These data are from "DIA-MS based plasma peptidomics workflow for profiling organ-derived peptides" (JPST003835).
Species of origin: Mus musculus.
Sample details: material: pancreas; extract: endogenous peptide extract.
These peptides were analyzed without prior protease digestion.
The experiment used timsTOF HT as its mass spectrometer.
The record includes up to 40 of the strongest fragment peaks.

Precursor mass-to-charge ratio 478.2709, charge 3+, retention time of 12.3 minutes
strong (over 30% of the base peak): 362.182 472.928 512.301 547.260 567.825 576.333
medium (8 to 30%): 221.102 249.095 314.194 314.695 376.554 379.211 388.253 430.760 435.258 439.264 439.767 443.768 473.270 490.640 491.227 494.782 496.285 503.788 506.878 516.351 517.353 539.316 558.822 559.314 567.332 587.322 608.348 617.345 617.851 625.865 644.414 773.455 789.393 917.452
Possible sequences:
* (pyro)-QAVQHLEQKKLQ (prob. 0.99)
PTMs: cyclisation to pyroglutamate on the N-terminus
Elemental formula: C63H105N19O19
Calculated mass: 1431.7834 Da
Mass error: +5.2 ppm
Taxon: Mus musculus
Fragment ions:
y5-NH3(2+) 314.19
int QHL 379.21
y3 388.25
y7-NH3(2+) 435.26
y7(2+) 443.77
y8-NH3(2+) 503.79
y8(2+) 512.30
y4 516.35
b5 547.26
y9-H2O(2+) 567.33
y9-NH3(2+) 567.83
y9(2+) 576.33
b10(2+) 587.32
y10-NH3(2+) 617.35
y10-NH3(2+) M+1 617.85
y10(2+) 625.87
y5 644.41
y6 773.46
b7 789.39
b8 917.45